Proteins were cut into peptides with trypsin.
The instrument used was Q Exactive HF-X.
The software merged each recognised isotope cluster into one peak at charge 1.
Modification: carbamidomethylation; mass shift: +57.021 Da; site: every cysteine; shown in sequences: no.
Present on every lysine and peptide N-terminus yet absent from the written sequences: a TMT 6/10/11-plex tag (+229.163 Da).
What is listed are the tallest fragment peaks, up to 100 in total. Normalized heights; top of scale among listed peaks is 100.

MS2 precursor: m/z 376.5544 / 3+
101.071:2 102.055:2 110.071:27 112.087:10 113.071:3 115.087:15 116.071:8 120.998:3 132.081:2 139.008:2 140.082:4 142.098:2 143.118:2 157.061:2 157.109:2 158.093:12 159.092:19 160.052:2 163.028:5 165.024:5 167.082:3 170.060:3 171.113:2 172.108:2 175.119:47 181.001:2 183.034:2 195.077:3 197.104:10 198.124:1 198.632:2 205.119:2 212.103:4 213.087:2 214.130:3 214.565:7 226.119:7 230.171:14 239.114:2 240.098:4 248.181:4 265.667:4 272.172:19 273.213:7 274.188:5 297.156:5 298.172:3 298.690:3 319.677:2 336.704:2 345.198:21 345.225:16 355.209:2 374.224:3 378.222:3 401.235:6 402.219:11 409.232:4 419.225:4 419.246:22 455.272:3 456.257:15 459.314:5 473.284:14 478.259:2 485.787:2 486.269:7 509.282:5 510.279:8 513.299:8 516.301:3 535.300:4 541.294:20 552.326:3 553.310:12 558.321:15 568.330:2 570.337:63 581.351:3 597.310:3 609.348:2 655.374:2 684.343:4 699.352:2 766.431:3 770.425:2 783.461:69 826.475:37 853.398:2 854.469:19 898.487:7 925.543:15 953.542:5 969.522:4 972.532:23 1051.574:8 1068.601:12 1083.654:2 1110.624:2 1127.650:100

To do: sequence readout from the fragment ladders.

Given a precursor m/z of 376.5544 and a charge of 3+, the neutral mass equals 1126.641 Da.

The y series goes from the C-terminus, and its starting value is water plus a proton (19.018):
y1 175.119: +156.101 = R
y2 274.188: +99.069 = V
y3 345.225: +71.037 = A
y4 473.284: +128.059 = Q
y5 570.337: +97.053 = P
y7 783.461: +213.124 = a gap (could be G + R, or N + V, in either order)
The whole peptide (MH+) lies 344.19 above the last y ion, matching D with the terminal +229.16

Take a proton (1.007) as the start and read the b series from the N-terminus:
b1 345.198: +344.191 = D with the terminal +229.16
b2 402.219: +57.021 = G
b3 558.321: +156.102 = R
b4 655.374: +97.053 = P
b6 854.469: +199.095 = a gap (could be A + Q, in either order)
b7 953.542: +99.073 = V
Mass difference, last b ion to MH+ minus H2O: 156.10 = R

Assigned peptide DGRPQAVR, theoretical mass 1126.641 Da.

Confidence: 99%
Ions assigned:
101.07	Imm-Q
112.09	Imm-R-NH3
157.11	y1-H2O
158.09	y1-NH3
175.12	y1
230.17	cleaved tag
274.19	y2
297.16	internal PQA
319.68	b4-NH3(2+)
345.20	b1
345.23	y3
355.21	y6-NH3(2+)
374.22	a2
402.22	b2
419.23	b6-NH3(2+)
455.27	y4-H2O
456.26	y4-NH3
473.28	y4
541.29	b3-NH3
553.31	y5-NH3
558.32	b3
570.34	y5
655.37	b4
766.43	y7-NH3
783.46	y7
826.48	a6
854.47	b6
925.54	a7
953.54	b7
1127.65	precursor